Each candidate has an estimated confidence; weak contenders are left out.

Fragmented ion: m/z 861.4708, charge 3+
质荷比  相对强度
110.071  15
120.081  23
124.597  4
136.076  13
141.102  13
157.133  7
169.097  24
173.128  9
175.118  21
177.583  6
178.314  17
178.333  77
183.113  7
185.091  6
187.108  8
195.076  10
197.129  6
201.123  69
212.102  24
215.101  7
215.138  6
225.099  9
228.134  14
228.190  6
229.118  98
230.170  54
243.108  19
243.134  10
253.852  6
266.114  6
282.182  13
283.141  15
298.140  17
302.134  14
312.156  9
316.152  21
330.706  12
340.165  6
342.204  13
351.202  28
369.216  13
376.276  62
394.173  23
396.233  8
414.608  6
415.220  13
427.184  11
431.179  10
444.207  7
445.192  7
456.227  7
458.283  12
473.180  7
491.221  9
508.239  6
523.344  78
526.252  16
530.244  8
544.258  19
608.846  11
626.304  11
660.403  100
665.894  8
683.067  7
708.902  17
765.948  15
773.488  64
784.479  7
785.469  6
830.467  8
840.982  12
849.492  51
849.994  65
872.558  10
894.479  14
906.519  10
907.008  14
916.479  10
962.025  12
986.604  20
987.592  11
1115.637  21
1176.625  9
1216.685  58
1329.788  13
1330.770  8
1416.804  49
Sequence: VELSDVQNPAISITENVLHFK(+229.16)
Match probability: 0.99
Not ruled out: none
Modified residues: a TMT 6/10/11-plex tag on K21 | Theoretical neutral mass: 2581.3955 Da | Mass error: -1.9 ppm | Cleavages seen: 15 of 20 | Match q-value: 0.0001 | From protein: Very-long-chain (3R)-3-hydroxyacyl-CoA dehydratase 3 (HACD3, Q9P035) | Order not shown by the fragments: V1-E2, S4-D5, V6-Q7, P9-I11
Annotated peaks:
m/z 110.071: imm. H
m/z 120.081: imm. F
m/z 141.102: int PA-CO
m/z 169.097: int PA
m/z 187.108: int DV-CO
m/z 197.129: int IT-H2O
m/z 201.123: a2
m/z 212.102: int NP
m/z 215.101: int DV
m/z 215.138: int IT
m/z 228.134: int VQ
m/z 229.118: b2
m/z 230.170: cleaved tag
m/z 243.108: int QN
m/z 243.134: int EL
m/z 282.182: int PAI
m/z 283.141: int NPA
m/z 298.140: int LSD-H2O
m/z 302.134: int SDV
m/z 316.152: int LSD
m/z 330.706: y3^2+
m/z 342.204: b3
m/z 369.216: int PAIS
m/z 376.276: y1
m/z 415.220: int LSDV
m/z 444.207: int TENV
m/z 445.192: int ELSD
m/z 523.344: y2
m/z 526.252: b5-H2O
m/z 544.258: b5
m/z 608.846: y8^2+
m/z 660.403: y3
m/z 708.902: y10^2+
m/z 773.488: y4
m/z 840.982: y13-NH3^2+
m/z 849.492: y13^2+
m/z 849.994: y13^2+ isotope
m/z 872.558: y5
m/z 906.519: y14^2+
m/z 962.025: y15-NH3^2+
m/z 986.604: y6
m/z 1115.637: y7
m/z 1216.685: y8
m/z 1329.788: y9
m/z 1416.804: y10

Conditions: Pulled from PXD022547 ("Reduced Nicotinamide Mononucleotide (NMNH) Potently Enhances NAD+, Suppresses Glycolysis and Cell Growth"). The sample was taken from Homo sapiens. Experimental condition: material: cultured cells. Proteins were proteolysed with trypsin. How were the spectra acquired? On Orbitrap Fusion Lumos, using HCD.